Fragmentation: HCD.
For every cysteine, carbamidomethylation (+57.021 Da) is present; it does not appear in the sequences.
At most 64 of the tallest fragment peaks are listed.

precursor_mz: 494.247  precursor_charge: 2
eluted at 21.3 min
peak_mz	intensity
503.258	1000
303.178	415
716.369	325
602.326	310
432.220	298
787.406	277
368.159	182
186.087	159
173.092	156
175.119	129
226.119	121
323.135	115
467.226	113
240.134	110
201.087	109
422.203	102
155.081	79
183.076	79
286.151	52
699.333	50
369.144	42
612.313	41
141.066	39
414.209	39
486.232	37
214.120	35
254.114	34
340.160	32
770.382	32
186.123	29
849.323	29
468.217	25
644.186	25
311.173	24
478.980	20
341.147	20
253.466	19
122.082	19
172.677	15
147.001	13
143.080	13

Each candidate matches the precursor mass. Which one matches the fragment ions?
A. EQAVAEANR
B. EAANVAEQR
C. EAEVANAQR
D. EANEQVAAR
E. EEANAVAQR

B, i.e. EAANVAEQR. Looking at matched b and y ions, we get 2 for A, 8 for B, 4 for C, 3 for D and 2 for E.

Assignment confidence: 99%
Annotation: a2 (173.09), y1 (175.12), b2-H2O (183.08), int AN (186.09), int NV-CO (186.12), b2 (201.09), int NV (214.12), b3-H2O (254.11), y2-NH3 (286.15), y2 (303.18), b4-H2O (368.16), b4-NH3 (369.14), y3-H2O (414.21), y3 (432.22), b5-H2O (467.23), y4-NH3 (486.23), y4 (503.26), y5 (602.33), y6 (716.37), y7-NH3 (770.38), y7 (787.41)